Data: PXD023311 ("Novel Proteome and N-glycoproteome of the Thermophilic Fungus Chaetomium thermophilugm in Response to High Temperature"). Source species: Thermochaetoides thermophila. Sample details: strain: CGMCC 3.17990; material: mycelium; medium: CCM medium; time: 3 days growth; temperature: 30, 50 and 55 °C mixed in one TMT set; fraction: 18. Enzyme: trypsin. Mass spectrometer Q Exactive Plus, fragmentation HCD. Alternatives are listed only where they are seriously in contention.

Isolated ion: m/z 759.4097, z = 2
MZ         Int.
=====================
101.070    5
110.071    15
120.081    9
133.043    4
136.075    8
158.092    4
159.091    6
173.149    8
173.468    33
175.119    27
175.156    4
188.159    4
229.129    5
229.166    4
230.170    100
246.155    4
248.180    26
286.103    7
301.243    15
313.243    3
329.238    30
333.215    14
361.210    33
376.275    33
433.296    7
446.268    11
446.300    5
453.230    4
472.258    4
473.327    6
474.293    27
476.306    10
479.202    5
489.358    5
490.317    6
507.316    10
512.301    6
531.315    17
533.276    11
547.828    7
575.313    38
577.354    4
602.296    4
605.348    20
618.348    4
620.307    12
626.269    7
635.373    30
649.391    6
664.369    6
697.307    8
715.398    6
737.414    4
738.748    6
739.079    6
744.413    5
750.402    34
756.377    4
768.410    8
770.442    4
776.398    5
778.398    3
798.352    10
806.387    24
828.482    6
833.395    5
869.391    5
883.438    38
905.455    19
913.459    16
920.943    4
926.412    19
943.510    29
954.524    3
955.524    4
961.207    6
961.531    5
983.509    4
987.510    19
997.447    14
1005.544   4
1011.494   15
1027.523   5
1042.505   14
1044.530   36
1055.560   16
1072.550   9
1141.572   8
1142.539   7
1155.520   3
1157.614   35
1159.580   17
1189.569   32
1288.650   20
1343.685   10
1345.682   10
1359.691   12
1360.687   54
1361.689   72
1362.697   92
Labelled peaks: 230.170 = intact tag; 575.313 = y(5); 1044.530 = y(10); 1157.614 = y(11); 750.402 = prec-18^2; 361.210 = b(1); 943.510 = b(7); 175.119 = y(1); 474.293 = b(2); 987.510 = y(9); 1159.580 = b(9); 531.315 = b(3); 333.215 = a(1); 446.268 = y(4); 1072.550 = b(8); 1141.572 = b(9)-18; 715.398 = b(5); 828.482 = b(6); 229.129 = y(2)-17; 446.300 = a(2); 158.092 = y(1)-17; 246.155 = y(2)
Possible peptides:
1. (tmt)-MLGPSLDESIAR: 99%
Modified residues: a TMT 6/10/11-plex tag on the N-terminus; Calculated mass: 1516.8122 Da; Matched intensity: 33%; Protein match: LAA1-like C-terminal TPR repeats domain-containing protein (CTHT_0027080, G0S6W2); Location: 198-209; Measured neutral mass: 1516.805 Da; Order not fixed by the main ion series: P4-S5